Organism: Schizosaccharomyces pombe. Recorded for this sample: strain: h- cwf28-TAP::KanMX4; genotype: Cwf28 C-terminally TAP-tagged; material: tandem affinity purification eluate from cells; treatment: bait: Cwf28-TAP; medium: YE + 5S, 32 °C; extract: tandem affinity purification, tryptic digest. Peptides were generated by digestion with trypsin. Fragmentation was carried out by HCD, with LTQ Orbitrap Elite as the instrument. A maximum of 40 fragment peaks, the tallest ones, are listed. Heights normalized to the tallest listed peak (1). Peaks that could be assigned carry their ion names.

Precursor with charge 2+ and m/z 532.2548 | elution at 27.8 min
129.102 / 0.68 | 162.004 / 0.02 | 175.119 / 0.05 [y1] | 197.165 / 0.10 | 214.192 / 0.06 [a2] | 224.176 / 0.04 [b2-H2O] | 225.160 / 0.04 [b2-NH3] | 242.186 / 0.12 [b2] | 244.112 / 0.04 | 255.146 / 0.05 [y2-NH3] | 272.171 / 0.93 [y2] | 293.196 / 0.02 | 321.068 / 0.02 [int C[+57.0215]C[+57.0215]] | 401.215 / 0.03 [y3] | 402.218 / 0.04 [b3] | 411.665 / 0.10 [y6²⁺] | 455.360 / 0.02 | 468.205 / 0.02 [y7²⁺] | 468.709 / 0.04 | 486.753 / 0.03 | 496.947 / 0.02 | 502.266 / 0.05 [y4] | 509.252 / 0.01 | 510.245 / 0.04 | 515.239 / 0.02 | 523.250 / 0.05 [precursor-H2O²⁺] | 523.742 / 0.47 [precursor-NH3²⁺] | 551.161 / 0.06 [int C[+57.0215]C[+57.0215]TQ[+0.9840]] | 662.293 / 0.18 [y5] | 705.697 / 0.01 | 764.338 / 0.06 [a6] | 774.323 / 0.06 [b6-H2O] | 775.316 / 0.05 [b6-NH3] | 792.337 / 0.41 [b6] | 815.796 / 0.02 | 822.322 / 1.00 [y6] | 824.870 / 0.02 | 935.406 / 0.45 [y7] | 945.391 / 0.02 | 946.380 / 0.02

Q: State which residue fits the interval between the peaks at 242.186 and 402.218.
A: Peak-to-peak difference 160.032; matches cysteine (C) with carbamidomethylation, residue mass 160.031.

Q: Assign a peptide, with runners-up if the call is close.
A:
  KIC[+57.0215]C[+57.0215]TQ[+0.9840]PR, probability 99%

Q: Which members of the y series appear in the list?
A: y1, y2, y3, y4, y5, y6 and y7.

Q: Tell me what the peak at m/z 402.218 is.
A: That's b3 at m/z 402.218, in other words the first 3 residues (KIC), charge 1+.

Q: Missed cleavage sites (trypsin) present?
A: Total missed: 1 (after K1).